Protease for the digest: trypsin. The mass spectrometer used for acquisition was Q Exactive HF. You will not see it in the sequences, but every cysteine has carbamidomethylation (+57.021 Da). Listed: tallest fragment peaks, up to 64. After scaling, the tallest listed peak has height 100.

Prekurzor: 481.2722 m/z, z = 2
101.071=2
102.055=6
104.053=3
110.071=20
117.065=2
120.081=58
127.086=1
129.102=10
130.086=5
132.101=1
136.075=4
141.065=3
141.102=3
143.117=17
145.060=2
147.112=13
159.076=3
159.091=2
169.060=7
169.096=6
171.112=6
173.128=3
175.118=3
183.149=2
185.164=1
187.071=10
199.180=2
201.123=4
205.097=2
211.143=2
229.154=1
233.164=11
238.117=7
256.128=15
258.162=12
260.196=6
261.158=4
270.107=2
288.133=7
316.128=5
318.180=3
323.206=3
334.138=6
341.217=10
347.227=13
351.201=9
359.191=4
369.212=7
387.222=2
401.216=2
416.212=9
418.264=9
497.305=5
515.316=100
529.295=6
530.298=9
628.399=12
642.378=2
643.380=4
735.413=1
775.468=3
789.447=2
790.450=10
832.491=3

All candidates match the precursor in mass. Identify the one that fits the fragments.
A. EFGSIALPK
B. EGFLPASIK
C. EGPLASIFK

Result: B, EGFLPASIK. Ion matches (b and y): 4 for A, 11 for B and 4 for C.

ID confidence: 0.99
Annotation:
m/z 102.06: a1
m/z 120.08: imm. F
m/z 129.10: y1-H2O
m/z 130.09: y1-NH3
m/z 141.10: internal-PA-CO
m/z 147.11: y1
m/z 159.08: a2
m/z 169.06: b2-H2O
m/z 169.10: internal-PA
m/z 183.15: internal-LP-CO
m/z 187.07: b2
m/z 201.12: y4-NH3^2
m/z 205.10: internal-GF
m/z 211.14: internal-LP
m/z 233.16: internal-FL-CO
m/z 238.12: internal-PAS-H2O
m/z 256.13: internal-PAS
m/z 258.16: y5^2
m/z 260.20: y2
m/z 261.16: internal-FL
m/z 316.13: b3-H2O
m/z 334.14: b3
m/z 347.23: y3
m/z 369.21: internal-LPAS
m/z 418.26: y4
m/z 497.31: y5-H2O
m/z 515.32: y5
m/z 628.40: y6
m/z 775.47: y7
m/z 832.49: y8
Probable co-eluting peptide: AVFIIGPDK (2+), giving b2 171.11, b3 318.18, y3 359.19, y4 416.21, y5 529.30, y6 642.38, y7 789.45